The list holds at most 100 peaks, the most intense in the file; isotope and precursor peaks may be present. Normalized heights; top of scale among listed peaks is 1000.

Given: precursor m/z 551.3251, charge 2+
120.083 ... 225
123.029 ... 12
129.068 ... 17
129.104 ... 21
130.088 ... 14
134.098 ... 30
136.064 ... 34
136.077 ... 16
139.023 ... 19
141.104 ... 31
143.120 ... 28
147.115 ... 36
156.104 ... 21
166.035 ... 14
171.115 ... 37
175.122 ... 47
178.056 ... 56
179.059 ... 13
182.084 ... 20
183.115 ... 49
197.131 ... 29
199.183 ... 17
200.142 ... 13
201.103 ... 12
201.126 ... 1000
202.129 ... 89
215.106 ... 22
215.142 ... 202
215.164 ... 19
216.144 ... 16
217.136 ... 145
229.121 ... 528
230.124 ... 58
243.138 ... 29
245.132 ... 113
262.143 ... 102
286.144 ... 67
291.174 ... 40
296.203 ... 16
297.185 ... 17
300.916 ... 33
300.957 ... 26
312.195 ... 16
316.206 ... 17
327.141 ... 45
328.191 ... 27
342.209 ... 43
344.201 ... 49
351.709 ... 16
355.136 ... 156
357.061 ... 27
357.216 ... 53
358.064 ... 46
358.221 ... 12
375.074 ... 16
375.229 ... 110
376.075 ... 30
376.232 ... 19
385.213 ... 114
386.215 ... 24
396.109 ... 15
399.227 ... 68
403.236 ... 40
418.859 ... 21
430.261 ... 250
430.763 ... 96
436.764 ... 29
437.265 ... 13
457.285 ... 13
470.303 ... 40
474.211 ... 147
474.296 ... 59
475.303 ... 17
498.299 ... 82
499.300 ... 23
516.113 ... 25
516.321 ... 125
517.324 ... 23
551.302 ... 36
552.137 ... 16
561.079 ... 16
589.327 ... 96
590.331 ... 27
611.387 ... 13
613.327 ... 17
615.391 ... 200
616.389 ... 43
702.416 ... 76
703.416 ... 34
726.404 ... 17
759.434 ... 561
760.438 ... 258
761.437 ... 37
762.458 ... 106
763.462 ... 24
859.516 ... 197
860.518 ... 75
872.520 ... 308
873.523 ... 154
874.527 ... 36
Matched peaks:
120.08 → immonium F
175.12 → y(1)
215.14 → a(2)
216.14 → a(2) M+1
243.14 → b(2)
312.20 → a(3)
344.20 → internal PFV
358.22 → internal IPF
403.24 → y(3)
430.26 → y(7)^2
430.76 → y(7)^2 M+1
457.29 → internal IPFV
516.32 → y(4)
517.32 → y(4) M+1
615.39 → y(5)
616.39 → y(5) M+1
762.46 → y(6)
763.46 → y(6) M+1
859.52 → y(7)
860.52 → y(7) M+1
Assignment: EIPFVLLDR
Probability: 0.90
Chemical formula: C52H84N12O14; Explained intensity: 24%; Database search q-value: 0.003; Precursor neutral mass: 1100.636 Da; Residues whose order the peaks leave open: E1-I2, L7-D8
Apparently also in the isolation window: DLLGLDVIDK [z=2] - y(1) 147.12, b(2) 229.12, y(2) 262.14, b(3) 342.21, y(3) 375.23, b(4) 399.23, y(4) 474.30, y(5) 589.33, y(6) 702.42, y(7) 759.43, y(8) 872.52

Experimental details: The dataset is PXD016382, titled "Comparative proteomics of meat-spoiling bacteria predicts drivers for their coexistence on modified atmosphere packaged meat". Recorded for this sample: material: bacterial cells; medium: meat simulation medium; time: exponential growth phase. Protease for the digest: trypsin. The peptide ions were fragmented by HCD; the mass spectrometer was Q Exactive HF-X.